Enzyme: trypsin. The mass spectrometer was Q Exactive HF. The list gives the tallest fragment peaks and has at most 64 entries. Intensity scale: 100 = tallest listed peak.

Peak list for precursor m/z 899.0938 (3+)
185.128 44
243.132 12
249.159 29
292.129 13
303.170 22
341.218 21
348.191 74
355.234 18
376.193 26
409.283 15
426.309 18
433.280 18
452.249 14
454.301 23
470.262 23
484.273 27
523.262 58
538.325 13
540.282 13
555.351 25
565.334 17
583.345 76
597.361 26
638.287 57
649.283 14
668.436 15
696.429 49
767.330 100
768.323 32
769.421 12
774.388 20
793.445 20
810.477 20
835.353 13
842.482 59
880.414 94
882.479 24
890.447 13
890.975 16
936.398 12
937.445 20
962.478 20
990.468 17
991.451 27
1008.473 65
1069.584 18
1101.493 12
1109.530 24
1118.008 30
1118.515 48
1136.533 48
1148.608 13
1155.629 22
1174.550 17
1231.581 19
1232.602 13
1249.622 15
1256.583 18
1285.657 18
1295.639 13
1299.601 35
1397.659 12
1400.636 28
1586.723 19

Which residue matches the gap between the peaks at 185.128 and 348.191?
A gap of 163.063 fits tyrosine (Y), residue mass 163.063.

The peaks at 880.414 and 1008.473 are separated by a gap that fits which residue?
Between the peaks lies a gap of 128.059, matching glutamine (Q), for which the residue mass is 128.059.

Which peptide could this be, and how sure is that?
IAYIFEDKEWTYQQLEDFSNR
Estimated confidence: 0.99

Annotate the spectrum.
- 185.13: b2+
- 243.13: int(LE)
- 292.13: int(YQ)
- 348.19: b3+
- 376.19: y3+
- 523.26: y4+
- 638.29: y5+
- 767.33: y6+
- 880.41: y7+
- 990.47: y8-H2O+
- 991.45: y8-NH3+
- 1008.47: y8+
- 1118.01: y17++
- 1118.52: y9-H2O+
- 1136.53: y9+
- 1174.55: y18++
- 1295.64: b10+
- 1299.60: y10+
- 1400.64: y11+
- 1586.72: y12+

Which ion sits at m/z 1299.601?
For m/z 1299.601, the assignment is y10+: the last 10 residues (YQQLEDFSNR), charge 1+.

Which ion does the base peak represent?
m/z 767.330 = y6+; the last 6 residues (EDFSNR), charge 1+.

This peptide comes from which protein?
Very long-chain fatty acid transport protein (100119540, A0A7M7H2M5), residues 79 to 99.

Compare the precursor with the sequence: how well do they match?
Against the calculated m/z of 899.0940, the error is -0.2 ppm.